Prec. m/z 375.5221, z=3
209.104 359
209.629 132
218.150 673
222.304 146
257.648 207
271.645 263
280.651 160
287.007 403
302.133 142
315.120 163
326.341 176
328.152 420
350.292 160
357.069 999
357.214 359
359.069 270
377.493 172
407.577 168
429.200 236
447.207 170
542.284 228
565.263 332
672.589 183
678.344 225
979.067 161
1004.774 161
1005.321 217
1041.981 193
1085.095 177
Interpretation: HAHTLMTDAK
Chance of being right: 90%
PTMs: none
Monoisotopic mass: 1123.5444 Da
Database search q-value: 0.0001
Peak labels: {"209.10": "b2+", "218.15": "y2+", "271.65": "b5-H2O++", "280.65": "b5++", "328.15": "b3-H2O+", "429.20": "b4-H2O+", "447.21": "b4+", "542.28": "b5-H2O+", "565.26": "y5+", "678.34": "y6+"}

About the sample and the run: Sample source (organism): Saccharomyces cerevisiae. Sample conditions: material: affinity pull-down eluate. Digestion enzyme: trypsin. The data come from Orbitrap Fusion Lumos. The software merged each recognised isotope cluster into one peak at charge 1.